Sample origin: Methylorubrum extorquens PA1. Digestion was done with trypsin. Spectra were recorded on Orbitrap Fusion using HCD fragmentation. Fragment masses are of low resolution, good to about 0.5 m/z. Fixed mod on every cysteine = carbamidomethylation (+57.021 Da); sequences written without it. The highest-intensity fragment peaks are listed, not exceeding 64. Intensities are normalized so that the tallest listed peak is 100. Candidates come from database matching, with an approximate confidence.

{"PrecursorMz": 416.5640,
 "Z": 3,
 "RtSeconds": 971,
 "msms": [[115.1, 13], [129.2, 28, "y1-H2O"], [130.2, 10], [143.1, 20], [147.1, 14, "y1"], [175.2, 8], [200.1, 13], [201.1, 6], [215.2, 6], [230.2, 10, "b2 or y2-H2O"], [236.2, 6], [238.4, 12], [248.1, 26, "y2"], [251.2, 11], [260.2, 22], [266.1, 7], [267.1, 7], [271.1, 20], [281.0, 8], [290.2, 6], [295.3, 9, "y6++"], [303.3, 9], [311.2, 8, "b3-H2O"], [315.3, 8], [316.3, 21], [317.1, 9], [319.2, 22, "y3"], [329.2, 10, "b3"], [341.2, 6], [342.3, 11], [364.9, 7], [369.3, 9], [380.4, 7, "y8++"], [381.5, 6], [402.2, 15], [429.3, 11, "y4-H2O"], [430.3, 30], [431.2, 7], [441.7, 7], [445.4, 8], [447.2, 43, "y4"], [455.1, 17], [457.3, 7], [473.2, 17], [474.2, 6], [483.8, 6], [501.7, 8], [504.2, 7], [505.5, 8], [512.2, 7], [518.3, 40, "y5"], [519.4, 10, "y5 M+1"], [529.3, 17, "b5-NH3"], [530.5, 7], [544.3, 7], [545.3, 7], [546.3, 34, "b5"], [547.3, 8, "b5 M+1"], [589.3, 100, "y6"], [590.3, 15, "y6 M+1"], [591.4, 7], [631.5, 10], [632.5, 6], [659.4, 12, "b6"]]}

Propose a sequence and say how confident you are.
{"TKVCGIAAQATK": "secure"}